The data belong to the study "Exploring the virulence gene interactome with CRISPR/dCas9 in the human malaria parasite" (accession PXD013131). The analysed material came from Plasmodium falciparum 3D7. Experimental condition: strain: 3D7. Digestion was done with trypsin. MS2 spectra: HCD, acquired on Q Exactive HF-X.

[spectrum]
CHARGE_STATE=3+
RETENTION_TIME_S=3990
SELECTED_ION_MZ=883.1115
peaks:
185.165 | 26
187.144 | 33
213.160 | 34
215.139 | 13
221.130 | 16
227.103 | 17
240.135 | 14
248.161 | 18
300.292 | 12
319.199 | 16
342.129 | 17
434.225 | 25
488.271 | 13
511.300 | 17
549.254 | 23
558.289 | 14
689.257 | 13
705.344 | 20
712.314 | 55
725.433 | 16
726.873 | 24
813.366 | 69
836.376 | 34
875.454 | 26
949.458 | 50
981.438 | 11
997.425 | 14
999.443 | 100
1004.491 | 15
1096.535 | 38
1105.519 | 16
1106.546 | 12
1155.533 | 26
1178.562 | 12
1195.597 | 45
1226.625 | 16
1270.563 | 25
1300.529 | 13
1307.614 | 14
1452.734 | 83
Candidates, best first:
  KQSDVYDIFVPEDTEGVTLHVQK - 90%
Modifications: none
Intensity explained: 36%
Taxon: Plasmodium falciparum
Identified fragments: 240.135: b2-NH3, 342.129: internal PED, 511.300: y4, 558.289: b5, 725.433: y6, 726.873: y13^2, 836.376: b7, 949.458: b8, 1096.535: b9, 1178.562: b10-NH3, 1195.597: b10, 1226.625: y11, 1452.734: y13